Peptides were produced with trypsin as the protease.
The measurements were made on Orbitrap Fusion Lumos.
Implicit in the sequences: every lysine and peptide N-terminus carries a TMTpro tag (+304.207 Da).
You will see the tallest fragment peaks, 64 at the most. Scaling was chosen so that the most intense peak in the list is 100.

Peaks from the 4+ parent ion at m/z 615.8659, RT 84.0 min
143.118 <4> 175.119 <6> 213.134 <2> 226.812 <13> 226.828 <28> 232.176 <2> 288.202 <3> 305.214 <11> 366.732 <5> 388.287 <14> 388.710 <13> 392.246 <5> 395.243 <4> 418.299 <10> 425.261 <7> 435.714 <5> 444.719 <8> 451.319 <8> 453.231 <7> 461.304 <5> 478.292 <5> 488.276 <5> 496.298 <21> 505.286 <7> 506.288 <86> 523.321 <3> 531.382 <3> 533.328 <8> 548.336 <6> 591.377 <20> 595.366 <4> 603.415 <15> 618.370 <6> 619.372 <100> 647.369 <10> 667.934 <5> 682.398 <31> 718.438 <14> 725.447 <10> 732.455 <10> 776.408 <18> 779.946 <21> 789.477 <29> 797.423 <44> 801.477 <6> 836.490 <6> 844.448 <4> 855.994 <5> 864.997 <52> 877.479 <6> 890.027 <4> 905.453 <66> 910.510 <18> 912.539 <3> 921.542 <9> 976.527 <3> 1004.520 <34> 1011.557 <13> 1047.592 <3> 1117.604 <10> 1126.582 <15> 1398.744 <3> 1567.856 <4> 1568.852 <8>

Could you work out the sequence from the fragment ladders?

The precursor ion (m/z 615.8659, charge 4+) has a neutral mass of 2459.434 Da.

y series from the C-terminal end, starting value H2O + H+ (19.018):
y1 175.119: +156.101 = R
y2 288.202: +113.083 = L/I
y3 425.261: +137.059 = H
y4 496.298: +71.037 = A
y5 595.366: +99.068 = V
y6 682.398: +87.032 = S
y7 797.423: +115.025 = D
y8 910.510: +113.087 = L/I
y9 1011.557: +101.047 = T
y10 1126.582: +115.025 = D
What remains between the final y ion and the whole peptide (MH+)? 1333.86 = a gap, not read here

b series, N-terminal end first, starting from the mass of a proton (1.007):
b1 392.246: +391.239 = S with the terminal +304.21
b2 506.288: +114.042 = N
b3 619.372: +113.084 = L/I
b4 732.455: +113.083 = L/I
b5 789.477: +57.022 = G

Joining the ladders at b 789.477 and y 1126.582: 545.39 = a gap consistent with K(+304.21) + L/I

Together the steps give SNLLG[gap 545.39]DTLDSVAHLR, with each open stretch written as its mass. L stands for leucine or isoleucine, which have the same mass.

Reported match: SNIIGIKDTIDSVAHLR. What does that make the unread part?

545.39 Da is IK(tmtpro), whose residues add up to 545.386.
Total: 2459.436 Da calculated, 2459.434 Da from the precursor.

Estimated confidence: firm
Marked peaks: 175.119 (y1) | 213.134 (y3^2) | 288.202 (y2) | 305.214 (cleaved tag) | 392.246 (b1) | 425.261 (y3) | 478.292 (a2) | 488.276 (b2-18) | 496.298 (y4) | 506.288 (b2) | 548.336 (KD internal) | 591.377 (a3) | 595.366 (y5) | 603.415 (GIK internal) | 619.372 (b3) | 667.934 (b7^2) | 682.398 (y6) | 718.438 (GIKD internal) | 725.447 (b8^2) | 732.455 (b4) | 779.946 (y11^2) | 789.477 (b5) | 797.423 (y7) | 836.490 (y12^2) | 855.994 (y13-18^2) | 864.997 (y13^2) | 890.027 (b11^2) | 910.510 (y8) | 912.539 (y14-18^2) | 921.542 (y14^2) | 1011.557 (y9) | 1126.582 (y10)